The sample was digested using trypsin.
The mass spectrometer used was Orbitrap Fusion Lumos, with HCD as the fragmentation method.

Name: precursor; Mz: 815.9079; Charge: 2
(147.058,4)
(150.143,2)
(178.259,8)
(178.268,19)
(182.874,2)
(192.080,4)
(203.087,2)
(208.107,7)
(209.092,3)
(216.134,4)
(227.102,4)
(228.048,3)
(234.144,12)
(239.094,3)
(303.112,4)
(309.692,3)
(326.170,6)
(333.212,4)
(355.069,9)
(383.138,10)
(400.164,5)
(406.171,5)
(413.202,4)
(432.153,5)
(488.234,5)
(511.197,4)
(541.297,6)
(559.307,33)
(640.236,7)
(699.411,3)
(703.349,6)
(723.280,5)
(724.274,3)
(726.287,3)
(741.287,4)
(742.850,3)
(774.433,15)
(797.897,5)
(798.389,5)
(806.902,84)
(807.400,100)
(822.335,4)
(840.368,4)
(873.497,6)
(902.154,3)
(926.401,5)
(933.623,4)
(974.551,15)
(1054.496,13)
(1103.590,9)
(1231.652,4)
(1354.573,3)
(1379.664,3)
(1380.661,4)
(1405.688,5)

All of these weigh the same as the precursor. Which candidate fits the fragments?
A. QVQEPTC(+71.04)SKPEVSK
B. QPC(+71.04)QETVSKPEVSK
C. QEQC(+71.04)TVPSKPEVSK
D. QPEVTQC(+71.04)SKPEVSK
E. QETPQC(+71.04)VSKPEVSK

B
Matched b and y ions by option: 5 for A, 12 for B, 5 for C, 7 for D and 6 for E.

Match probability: 90%
Identified fragments: p-NH3^2 (807.400), p-H2O^2 (806.902), y5 (559.307), y9 (974.551), y7 (774.433), b9-H2O (1054.496), y2 (234.144), b3-NH3 (383.138), y10 (1103.590), b5-NH3 (640.236), b2-H2O (208.107), y8 (873.497), PEV internal (326.170), y5-H2O (541.297), y12^2 (703.349), b3 (400.164), C(+71.04)QE internal (432.153), y12 (1405.688), b8-H2O (926.401), y2-H2O (216.134), y11 (1231.652), PEVS internal (413.202), PE internal (227.102), b6-NH3 (741.287), y3 (333.212), b4-NH3 (511.197), b12-H2O M+1 (1380.661), C(+71.04)Q internal (303.112), b12-H2O (1379.664), b13^2 (742.850), b2-NH3 (209.092)